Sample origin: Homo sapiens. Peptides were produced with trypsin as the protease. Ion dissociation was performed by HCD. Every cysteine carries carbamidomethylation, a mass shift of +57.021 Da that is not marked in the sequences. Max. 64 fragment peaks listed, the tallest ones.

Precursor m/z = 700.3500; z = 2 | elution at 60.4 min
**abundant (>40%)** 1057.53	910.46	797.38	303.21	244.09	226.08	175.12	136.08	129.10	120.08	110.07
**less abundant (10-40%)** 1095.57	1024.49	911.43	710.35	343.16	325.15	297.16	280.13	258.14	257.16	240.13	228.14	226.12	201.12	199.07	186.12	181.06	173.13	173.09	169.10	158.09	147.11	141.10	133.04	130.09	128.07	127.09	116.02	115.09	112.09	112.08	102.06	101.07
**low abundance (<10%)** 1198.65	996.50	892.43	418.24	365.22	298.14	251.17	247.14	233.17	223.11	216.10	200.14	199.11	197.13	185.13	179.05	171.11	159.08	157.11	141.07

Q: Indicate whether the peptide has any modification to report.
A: Yes, the following: deamidation on Q8.

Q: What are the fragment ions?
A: {"y(1)+": 175.12, "y(2)+": 303.21, "y(3)+": 418.24, "y(5)+": 710.35, "y(6)+": 797.38, "y(7)+": 910.46, "y(8)+": 1057.53, "b(2)+": 244.09, "b(3)+": 343.16, "y(1)-H2O+": 157.11, "y(1)-NH3+": 158.09, "b(2)-H2O+": 226.08, "b(3)-H2O+": 325.15, "a(1)+": 102.06, "a(2)+": 216.10, "int(LS-CO)": 173.13, "int(LS)": 201.12, "int(VF)": 247.14, "imm R-NH3": 112.09, "imm F": 120.08, "imm Y": 136.08}

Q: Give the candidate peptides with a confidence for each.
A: ENVFLSYQ(+0.98)DKR
Posterior probability: 0.99
Other contenders: none in contention

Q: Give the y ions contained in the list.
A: y1, y2, y3, y5, y6, y7 and y8.